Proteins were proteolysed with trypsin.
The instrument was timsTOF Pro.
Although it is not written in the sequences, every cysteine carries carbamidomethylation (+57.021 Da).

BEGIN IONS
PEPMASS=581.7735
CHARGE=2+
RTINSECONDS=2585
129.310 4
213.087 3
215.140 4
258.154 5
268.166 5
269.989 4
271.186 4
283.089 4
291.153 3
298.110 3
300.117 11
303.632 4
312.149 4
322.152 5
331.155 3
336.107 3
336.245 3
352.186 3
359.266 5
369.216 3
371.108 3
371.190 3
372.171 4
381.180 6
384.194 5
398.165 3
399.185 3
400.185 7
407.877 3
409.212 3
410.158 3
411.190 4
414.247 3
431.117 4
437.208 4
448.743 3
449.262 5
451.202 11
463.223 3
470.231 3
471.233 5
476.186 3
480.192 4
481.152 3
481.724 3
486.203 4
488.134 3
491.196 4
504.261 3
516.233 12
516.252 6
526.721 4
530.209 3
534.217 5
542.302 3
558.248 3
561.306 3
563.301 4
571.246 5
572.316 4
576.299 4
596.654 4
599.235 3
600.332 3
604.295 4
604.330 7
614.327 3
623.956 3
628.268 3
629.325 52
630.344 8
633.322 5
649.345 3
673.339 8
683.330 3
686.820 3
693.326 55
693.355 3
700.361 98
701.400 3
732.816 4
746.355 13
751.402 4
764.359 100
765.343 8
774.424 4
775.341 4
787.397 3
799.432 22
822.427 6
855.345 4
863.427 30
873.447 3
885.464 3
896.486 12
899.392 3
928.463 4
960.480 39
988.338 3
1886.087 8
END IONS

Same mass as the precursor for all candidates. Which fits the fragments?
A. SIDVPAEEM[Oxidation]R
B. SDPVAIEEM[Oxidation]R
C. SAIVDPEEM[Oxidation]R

Candidate B. Ion matches (b and y): 3 for A, 9 for B and 2 for C.

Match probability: 99%
Labelled peaks: 764.36 y6, 700.36 y6-CH4SO, 693.33 y5, 629.33 y5-CH4SO, 960.48 y8, 863.43 y7, 799.43 y7-CH4SO, 746.36 y6-H2O, 896.49 y8-CH4SO, 300.12 b3, 451.20 y3, 381.18 b4-H2O, 268.17 internal PVA, 258.15 y2-CH4SO, 322.15 y2, 470.23 b5, 371.19 a4, 399.19 b4